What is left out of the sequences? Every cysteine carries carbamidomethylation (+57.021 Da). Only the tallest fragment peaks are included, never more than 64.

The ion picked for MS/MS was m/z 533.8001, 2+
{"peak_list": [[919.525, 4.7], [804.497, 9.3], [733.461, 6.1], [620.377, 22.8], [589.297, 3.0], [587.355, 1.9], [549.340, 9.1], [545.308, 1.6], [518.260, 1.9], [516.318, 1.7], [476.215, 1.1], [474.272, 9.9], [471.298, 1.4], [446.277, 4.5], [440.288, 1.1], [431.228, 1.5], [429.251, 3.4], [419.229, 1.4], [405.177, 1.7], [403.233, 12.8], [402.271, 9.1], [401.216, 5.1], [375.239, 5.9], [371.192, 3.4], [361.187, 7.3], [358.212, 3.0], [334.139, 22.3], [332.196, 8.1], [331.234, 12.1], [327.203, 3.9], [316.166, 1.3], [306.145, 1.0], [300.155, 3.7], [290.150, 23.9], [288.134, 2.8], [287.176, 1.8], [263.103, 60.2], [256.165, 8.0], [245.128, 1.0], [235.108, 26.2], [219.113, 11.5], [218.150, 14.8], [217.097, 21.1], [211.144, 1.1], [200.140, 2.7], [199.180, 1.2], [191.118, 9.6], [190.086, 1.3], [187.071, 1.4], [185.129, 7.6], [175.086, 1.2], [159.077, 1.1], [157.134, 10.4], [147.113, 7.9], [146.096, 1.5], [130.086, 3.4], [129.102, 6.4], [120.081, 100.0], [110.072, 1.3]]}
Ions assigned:
147.113: y(1)
218.150: y(2)
331.234: y(3)
402.271: y(4)
549.340: y(5)
620.377: y(6)
733.461: y(7)
804.497: y(8)
919.525: y(9)
263.103: b(2)
334.139: b(3)
518.260: b(5)
129.102: y(1)-H2O
130.086: y(1)-NH3
200.140: y(2)-H2O
235.108: a(2)
306.145: a(3)
157.134: int(AI-CO)
159.077: int(DA-CO)
185.129: int(AI)
187.071: int(DA)
191.118: int(AF-CO)
219.113: int(AF)
256.165: int(AIA)
290.150: int(AFA)
300.155: int(DAI)
332.196: int(IAF)
371.192: int(DAIA)
403.233: int(AIAF)
120.081: imm(F)
Suggested sequence: FDAIAFALAK
Match confidence: almost certain
Molecular formula: C52H79N11O13; Calculated mass: 1065.5859 Da; Precursor mass error: -0.2 ppm; Intensity explained: 82%; Bonds covered: 9 of 9; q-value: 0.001

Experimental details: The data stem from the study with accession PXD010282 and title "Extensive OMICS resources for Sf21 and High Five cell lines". Species listed for the study: Spodoptera frugiperda and Trichoplusia ni. Sample conditions: strain: Sf21; material: cells; extract: tryptic peptides, high pH reversed-phase prefractionated; method: MaxQuant Andromeda peak list, HCD FTMS. Proteolytic enzyme: trypsin. Fragment peaks have been charge-reduced to 1+ wherever their charge could be determined.